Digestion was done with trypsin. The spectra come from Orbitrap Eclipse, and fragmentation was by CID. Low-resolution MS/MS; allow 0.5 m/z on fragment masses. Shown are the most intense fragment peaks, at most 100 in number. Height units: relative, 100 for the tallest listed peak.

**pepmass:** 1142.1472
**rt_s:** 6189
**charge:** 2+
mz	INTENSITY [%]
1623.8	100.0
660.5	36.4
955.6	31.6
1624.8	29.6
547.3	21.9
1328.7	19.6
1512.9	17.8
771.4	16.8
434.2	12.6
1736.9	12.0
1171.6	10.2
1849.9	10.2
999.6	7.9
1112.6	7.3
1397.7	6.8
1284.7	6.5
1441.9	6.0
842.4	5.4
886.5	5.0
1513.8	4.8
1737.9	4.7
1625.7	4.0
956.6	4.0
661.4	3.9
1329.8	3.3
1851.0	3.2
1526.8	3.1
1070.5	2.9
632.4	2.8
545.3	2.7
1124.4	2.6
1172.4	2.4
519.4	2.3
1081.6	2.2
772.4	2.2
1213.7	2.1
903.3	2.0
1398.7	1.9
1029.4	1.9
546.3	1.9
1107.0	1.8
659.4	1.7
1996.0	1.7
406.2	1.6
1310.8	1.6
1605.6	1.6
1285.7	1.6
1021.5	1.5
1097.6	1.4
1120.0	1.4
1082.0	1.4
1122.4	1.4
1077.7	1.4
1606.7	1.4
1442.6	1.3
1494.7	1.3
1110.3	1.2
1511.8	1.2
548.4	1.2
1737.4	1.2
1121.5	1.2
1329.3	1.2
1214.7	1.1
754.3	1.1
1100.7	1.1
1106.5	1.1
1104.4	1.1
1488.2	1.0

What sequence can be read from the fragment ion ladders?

The precursor, m/z 1142.1472 with charge state 2+, has neutral mass 2282.280 Da.

Stepping through the y ions from the C-terminus, beginning from water plus a proton (19.018):
y? 545.3: +526.3 = a gap, not read here
y? 771.4: +226.1 = a mass that would fit E + P, or L/I + L/I
y? 842.4: +71.0 = A
y? 955.6: +113.2 = L/I
y? 1070.5: +114.9 = D
y? 1171.6: +101.1 = T
y? 1284.7: +113.1 = L/I
y? 1397.7: +113.0 = L/I
y? 1526.8: +129.1 = E
y? 1623.8: +97.0 = P
y? 1736.9: +113.1 = L/I
y? 1849.9: +113.0 = L/I
Final y -> MH+: 433.4 = E with the terminal +304.21

b series read N-terminus first; origin at a proton (1.007):
b1 434.2: +433.2 = E with the terminal +304.21
b2 547.3: +113.1 = L/I
b3 660.5: +113.2 = L/I
b5 886.5: +226.0 = a mass that would fit E + P, or L/I + L/I
b6 999.6: +113.1 = L/I
b7 1112.6: +113.0 = L/I
b8 1213.7: +101.1 = T
b9 1328.7: +115.0 = D
b10 1441.9: +113.2 = L/I
b11 1512.9: +71.0 = A
b? 1996.0: +483.1 = a gap, not read here
Delta mass, final b ion to full peptide (MH+ minus water): 269.3 = a mass that would fit L/I + R

Between the cleavages of b 1996.0 and y 545.3, by the precursor mass: 257.0 = a mass that would fit A + W, or C(+57.02) + P, or E + Q, or R + T

That gives (tmtpro)-ELLPELLTDLA[226.1 Da][257.0 Da][269.3 Da]; these steps do not settle the rest. Mass does not tell L from I, so L stands for either.

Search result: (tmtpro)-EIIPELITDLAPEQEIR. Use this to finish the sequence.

The gap of 226.1 is PE, calculated 226.095.
The gap of 257.0 is QE, calculated 257.101.
The gap of 269.3 is IR, calculated 269.185.
Peptide mass: 2282.269 Da (calculated).

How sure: 0.99
Ion assignments: 545.3 (y4+), 771.4 (y6+), 842.4 (y7+), 955.6 (y8+), 1070.5 (y9+), 1171.6 (y10+), 1284.7 (y11+), 1397.7 (y12+), 1526.8 (y13+), 1623.8 (y14+), 1736.9 (y15+), 1849.9 (y16+), 434.2 (b1+), 547.3 (b2+), 660.5 (b3+), 886.5 (b5+), 999.6 (b6+), 1112.6 (b7+), 1213.7 (b8+), 1328.7 (b9+), 1441.9 (b10+), 1512.9 (b11+), 1996.0 (b15+), 406.2 (a1+), 519.4 (a2+), 632.4 (a3+), 548.4 (b2+ isotope), 661.4 (b3+ isotope), 772.4 (y6+ isotope), 956.6 (y8+ isotope), 1172.4 (y10+ isotope), 1214.7 (b8+ isotope), 1285.7 (y11+ isotope), 1398.7 (y12+ isotope), 1513.8 (b11+ isotope), 1624.8 (y14+ isotope), 1851.0 (y16+ isotope)